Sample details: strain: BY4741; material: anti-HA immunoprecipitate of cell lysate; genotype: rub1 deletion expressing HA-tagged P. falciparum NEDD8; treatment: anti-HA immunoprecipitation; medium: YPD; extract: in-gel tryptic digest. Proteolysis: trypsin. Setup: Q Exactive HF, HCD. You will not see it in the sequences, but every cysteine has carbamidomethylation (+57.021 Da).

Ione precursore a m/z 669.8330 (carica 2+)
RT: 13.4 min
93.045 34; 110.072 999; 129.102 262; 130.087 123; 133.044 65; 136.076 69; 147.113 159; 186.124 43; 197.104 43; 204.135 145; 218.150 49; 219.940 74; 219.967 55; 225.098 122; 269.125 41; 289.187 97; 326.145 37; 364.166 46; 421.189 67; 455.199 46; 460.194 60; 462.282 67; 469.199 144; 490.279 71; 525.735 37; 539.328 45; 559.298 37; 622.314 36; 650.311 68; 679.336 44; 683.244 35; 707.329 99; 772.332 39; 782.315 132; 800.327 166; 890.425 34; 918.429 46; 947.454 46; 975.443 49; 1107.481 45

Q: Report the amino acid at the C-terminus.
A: K = lysine.

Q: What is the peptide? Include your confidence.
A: HSEEMSVHIAAK 0.99

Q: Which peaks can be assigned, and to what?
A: 147.113 -> y1; 218.150 -> y2; 289.187 -> y3; 539.328 -> y5; 225.098 -> b2; 800.327 -> b7; 469.199 -> b8 2+; 525.735 -> b9 2+; 129.102 -> y1-H2O; 130.087 -> y1-NH3; 683.244 -> b6-H2O; 782.315 -> b7-H2O; 460.194 -> b8-H2O 2+; 197.104 -> a2; 326.145 -> a3; 772.332 -> a7; 110.072 -> imm(H)

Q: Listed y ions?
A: y1, y2, y3 and y5.

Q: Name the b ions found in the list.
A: b2, b7, b8 and b9.